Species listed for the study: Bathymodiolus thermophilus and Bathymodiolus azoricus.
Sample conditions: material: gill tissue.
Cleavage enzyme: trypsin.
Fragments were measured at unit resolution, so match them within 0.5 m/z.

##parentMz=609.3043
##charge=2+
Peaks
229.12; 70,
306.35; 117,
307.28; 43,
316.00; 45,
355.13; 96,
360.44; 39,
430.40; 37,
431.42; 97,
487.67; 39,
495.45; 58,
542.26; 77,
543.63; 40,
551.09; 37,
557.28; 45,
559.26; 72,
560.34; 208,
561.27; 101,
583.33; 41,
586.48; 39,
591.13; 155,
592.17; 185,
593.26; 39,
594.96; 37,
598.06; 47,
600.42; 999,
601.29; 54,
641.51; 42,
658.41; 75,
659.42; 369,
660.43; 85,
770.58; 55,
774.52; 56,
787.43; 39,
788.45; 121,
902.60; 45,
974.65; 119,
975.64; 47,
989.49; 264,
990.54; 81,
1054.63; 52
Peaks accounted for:
- 229.12: b(2)
- 431.42: y(4)
- 495.45: y(9)^2
- 559.26: b(5)
- 560.34: y(5)
- 561.27: y(5) isotope
- 600.42: parent-H2O^2
- 658.41: b(6)
- 659.42: y(6)
- 660.43: y(6) isotope
- 787.43: b(7)
- 788.45: y(7)
- 902.60: y(8)
- 989.49: y(9)
- 990.54: y(9) isotope
- 1054.63: b(10)-NH3
Candidate: IDSNEVEANVK
Match confidence: 99%
Formula: C50H84N14O21; Matched intensity: 64%; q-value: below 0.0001; Order not fixed by the main ion series: I1-D2, A8-K11